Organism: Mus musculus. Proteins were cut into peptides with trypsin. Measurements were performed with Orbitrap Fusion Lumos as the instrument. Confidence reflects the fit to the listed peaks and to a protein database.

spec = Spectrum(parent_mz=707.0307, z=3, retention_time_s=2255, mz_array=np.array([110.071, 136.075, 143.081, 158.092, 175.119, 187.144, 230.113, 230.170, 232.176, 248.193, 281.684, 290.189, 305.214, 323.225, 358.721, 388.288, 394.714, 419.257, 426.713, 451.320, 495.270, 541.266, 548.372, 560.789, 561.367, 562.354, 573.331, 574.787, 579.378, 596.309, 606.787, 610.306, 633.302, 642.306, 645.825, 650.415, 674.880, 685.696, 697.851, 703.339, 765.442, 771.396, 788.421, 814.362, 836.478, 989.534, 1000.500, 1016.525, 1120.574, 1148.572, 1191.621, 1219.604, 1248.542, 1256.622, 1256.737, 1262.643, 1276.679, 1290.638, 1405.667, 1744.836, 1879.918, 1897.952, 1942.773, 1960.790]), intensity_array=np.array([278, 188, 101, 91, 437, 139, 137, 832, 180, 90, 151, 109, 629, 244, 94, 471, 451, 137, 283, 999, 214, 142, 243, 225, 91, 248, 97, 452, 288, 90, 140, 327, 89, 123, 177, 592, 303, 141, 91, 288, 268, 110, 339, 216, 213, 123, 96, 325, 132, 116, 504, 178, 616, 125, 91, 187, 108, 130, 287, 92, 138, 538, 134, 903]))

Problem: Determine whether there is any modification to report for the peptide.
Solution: Yes, a TMTpro tag on the N-terminus, oxidation on M3, deamidation on N10 and a TMTpro tag on K13.

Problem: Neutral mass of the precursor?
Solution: The neutral mass is 2118.070 Da, from (m/z − 1.00728) × 3.

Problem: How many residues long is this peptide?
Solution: 13 residues in total.

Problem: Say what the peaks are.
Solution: 451.32 = y1 | 579.38 = y2 | 650.42 = y3 | 765.44 = y4 | 836.48 = y5 | 426.71 = b4^2 | 541.27 = b6^2 | 606.79 = b7^2 | 642.31 = b8^2 | 561.37 = y2-18 | 573.33 = b2-17 | 788.42 = b4-64 | 1148.57 = b7-64 | 1219.60 = b8-64 | 633.30 = b8-18^2 | 1290.64 = b9-64 | 1405.67 = b10-64 | 685.70 = parent-64^3 | 305.21 = whole tag

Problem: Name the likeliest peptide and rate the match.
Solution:
1. [+304.2071]-REM[+15.9949]DQTMAAN[+0.9840]AQK[+304.2071], high

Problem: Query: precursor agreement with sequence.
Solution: theoretical_mz=707.0304; error=+0.4 ppm.

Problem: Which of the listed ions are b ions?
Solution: b4, b6, b7 and b8.

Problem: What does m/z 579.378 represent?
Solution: For m/z 579.378, the assignment is y2: the last 2 residues (QK), charge 1+.